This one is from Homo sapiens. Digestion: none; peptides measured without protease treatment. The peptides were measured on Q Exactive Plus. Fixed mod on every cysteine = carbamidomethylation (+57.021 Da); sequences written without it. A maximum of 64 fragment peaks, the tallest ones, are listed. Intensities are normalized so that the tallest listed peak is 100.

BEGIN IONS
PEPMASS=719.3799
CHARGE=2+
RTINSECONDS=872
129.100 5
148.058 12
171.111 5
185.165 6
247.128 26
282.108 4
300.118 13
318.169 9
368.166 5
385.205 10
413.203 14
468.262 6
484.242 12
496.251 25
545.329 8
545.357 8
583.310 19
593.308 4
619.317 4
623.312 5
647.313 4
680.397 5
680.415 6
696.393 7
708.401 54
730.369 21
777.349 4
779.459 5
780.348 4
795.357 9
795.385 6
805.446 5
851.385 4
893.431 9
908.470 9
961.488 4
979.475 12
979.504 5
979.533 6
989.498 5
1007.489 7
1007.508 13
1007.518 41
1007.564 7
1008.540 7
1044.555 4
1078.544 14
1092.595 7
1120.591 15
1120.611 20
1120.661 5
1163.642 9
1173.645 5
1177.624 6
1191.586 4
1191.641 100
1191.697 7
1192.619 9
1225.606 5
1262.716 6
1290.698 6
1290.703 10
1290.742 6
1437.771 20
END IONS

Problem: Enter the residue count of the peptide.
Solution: It contains 13 residues.

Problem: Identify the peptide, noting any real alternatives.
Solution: LVKGFYPSDIAVE
ID confidence: high

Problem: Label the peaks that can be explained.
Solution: 148.058 = y1, 247.128 = y2, 318.169 = y3, 730.369 = y7, 893.431 = y8, 1225.606 = y11, 708.401 = b6, 805.446 = b7, 1007.518 = b9, 1120.611 = b10, 1191.641 = b11, 1290.703 = b12, 989.498 = b9-H2O, 1173.645 = b11-H2O, 185.165 = a2, 680.415 = a6, 1163.642 = a11, 1262.716 = a12, 171.111 = int. AV, 282.108 = int. PSD-H2O, 300.118 = int. PSD, 413.203 = int. PSDI, 484.242 = int. PSDIA, 496.251 = int. KGFY, 583.310 = int. PSDIAV

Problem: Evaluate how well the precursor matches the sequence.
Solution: Compared with the calculated m/z (719.3848), the error amounts to -6.9 ppm.

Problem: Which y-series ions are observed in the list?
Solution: y1, y2, y3, y7, y8 and y11.

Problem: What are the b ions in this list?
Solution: b6, b7, b9, b10, b11 and b12.

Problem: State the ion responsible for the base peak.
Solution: The annotation at m/z 1191.641 is b11, which stands for the first 11 residues (LVKGFYPSDIA), charge 1+.